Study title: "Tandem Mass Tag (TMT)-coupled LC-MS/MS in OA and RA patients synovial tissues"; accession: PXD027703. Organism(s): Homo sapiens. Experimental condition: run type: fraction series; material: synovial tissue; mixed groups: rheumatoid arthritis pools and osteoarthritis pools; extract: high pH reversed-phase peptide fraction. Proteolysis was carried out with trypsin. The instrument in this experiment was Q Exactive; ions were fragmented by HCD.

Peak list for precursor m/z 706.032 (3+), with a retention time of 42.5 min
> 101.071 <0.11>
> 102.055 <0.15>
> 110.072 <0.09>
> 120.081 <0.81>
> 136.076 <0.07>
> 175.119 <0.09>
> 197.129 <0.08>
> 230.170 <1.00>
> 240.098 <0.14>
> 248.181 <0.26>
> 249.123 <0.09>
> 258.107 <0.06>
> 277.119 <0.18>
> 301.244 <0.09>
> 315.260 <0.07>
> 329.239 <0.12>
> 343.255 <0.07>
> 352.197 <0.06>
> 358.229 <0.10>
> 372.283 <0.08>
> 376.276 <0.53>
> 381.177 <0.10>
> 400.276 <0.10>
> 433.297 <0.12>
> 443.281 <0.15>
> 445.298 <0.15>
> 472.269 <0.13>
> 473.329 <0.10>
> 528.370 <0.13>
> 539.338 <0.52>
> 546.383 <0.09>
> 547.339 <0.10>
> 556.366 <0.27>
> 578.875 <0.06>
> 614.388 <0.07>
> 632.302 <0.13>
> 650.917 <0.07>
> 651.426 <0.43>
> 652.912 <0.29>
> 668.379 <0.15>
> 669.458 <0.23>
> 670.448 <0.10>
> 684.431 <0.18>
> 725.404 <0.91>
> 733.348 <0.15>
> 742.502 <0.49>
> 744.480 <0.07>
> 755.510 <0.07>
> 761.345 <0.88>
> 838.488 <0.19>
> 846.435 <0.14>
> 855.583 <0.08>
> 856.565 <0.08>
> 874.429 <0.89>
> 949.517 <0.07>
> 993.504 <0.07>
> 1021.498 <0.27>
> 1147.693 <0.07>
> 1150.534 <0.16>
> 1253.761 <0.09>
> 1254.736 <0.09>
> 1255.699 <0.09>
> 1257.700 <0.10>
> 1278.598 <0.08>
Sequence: [+229.1629]-QNC[+57.0215]ELFEQLGEYK[+229.1629]
Chance of being right: 0.99
Chemical formula: C88[13C]8H148N20[15N]2O29S
Bonds covered: 12 of 12
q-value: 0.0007
Protein: Albumin (ALB, P02768)
Residues: 414-426
Measured neutral mass: 2115.074 Da
Order taken from the database: none
Marked peaks:
cleaved tag 230.170
y_4 725.404
b_5 874.429
b_4 761.345
immonium F 120.081
y_1 376.276
y_2 539.338
b_6 1021.498
y_5 838.488
int. FE 277.119
b_7 1150.534
y_3 668.379
a_4 733.348
immonium E 102.055
a_5 846.435
int. EQ-H2O 240.098
b_2 472.269
b_3 632.302
immonium Q 101.071
b_1 358.229
int. FE-CO 249.123
b_8 1278.598
a_6 993.504
immonium Y 136.076
y_6-NH3 949.517
int. EQ 258.107